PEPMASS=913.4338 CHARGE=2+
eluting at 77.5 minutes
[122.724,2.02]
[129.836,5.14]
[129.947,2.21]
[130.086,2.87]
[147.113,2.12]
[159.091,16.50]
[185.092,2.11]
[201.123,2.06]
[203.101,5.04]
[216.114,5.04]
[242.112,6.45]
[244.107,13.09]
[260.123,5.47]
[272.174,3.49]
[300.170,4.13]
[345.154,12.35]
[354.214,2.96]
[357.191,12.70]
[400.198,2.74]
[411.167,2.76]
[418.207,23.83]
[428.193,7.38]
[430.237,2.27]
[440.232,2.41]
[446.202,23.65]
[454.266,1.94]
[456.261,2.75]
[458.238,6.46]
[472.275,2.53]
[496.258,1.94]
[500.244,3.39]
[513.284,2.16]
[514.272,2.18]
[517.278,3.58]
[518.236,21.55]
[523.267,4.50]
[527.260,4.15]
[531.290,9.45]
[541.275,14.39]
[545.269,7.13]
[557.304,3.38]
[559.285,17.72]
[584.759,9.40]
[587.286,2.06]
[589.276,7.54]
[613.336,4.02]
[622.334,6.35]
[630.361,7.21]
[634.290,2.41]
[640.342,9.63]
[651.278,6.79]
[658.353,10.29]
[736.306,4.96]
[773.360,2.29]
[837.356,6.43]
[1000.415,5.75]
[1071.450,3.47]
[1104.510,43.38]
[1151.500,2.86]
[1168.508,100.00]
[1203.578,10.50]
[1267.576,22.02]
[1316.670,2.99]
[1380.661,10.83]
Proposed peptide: TTGWIVPAYTM(+15.99)APNC(+57.02)K (confidence 0.99)
PTMs: oxidation on M11 and carbamidomethylation on C15; Chemical formula: C81H124N20O24S2; Monoisotopic mass: 1824.8539 Da; Precursor error: -0.5 ppm
Identified fragments: 1168.508 y10 | 1104.510 y10-CH4SO | 418.207 a4 | 446.202 b4 | 1267.576 y11 | 518.236 y4 | 559.285 b5 | 159.091 immonium W | 541.275 b5-H2O | 244.107 int GW | 357.191 int GWI | 345.154 int TGW | 1380.661 y12 | 1203.578 y11-CH4SO | 658.353 b6 | 640.342 b6-H2O | 531.290 a5 | 584.759 y10++ | 589.276 y5 | 428.193 b4-H2O | 630.361 a6 | 651.278 int PAYTM(+15.99)A | 458.238 int TGWI | 242.112 b3-H2O | 837.356 y7 | 1000.415 y8 | 260.123 b3 | 216.114 int GW-CO | 203.101 b2 | 736.306 y6 | 300.170 int WI | 272.174 int WI-CO | 1071.450 y9 | 1316.670 y12-CH4SO | 130.086 y1-NH3 | 456.261 int GWIV | 634.290 y11++ | 773.360 y7-CH4SO | 147.113 y1 | 185.092 b2-H2O

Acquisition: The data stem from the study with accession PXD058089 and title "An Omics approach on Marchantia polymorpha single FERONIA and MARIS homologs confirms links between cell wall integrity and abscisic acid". Sample source (organism): Marchantia polymorpha. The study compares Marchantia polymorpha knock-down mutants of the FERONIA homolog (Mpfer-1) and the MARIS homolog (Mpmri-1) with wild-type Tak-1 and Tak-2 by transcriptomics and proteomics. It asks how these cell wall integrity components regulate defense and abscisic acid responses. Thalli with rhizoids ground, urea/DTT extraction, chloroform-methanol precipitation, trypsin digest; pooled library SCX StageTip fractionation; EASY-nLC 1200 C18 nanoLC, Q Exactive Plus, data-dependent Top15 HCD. The sample: run type: fraction series; material: thallus with rhizoids; pooled conditions: Tak-1, Tak-2, Mpfer-1, Mpmri-1; extract: strong cation exchange fractionation; fraction: SCX fraction 6. The peptides result from digestion with trypsin. Spectra were recorded on Q Exactive Plus using HCD fragmentation.